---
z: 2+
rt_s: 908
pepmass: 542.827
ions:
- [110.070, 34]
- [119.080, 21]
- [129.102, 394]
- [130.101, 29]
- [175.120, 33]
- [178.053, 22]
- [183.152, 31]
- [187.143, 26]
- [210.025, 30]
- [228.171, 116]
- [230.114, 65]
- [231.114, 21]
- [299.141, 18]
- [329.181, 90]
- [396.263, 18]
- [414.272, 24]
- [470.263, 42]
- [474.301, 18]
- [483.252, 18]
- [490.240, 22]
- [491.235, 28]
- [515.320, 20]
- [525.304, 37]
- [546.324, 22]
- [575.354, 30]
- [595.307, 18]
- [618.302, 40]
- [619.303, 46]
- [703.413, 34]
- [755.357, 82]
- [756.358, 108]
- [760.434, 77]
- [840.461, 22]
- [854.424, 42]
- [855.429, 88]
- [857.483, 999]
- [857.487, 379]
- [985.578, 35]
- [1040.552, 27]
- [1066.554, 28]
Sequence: VKPGQTISVR (99%)
PTMs: none; Calculated mass: 1083.6400 Da; Matched intensity: 44%; Bonds covered: 7 of 9; From protein: Small ribosomal subunit protein uS4 (rpsD, Q6HCM2); Species: Bacillus thuringiensis; Neutral mass: 1083.639 Da
Fragment assignments:
* 175.120 = y1
* 228.171 = b2
* 230.114 = internal-QT
* 474.301 = y4
* 575.354 = y5
* 703.413 = y6
* 760.434 = y7
* 840.461 = y8-NH3
* 857.483 = y8
* 985.578 = y9

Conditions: This one is from Bacillus thuringiensis. Digested with trypsin. Mass spectrometer: TripleTOF 6600.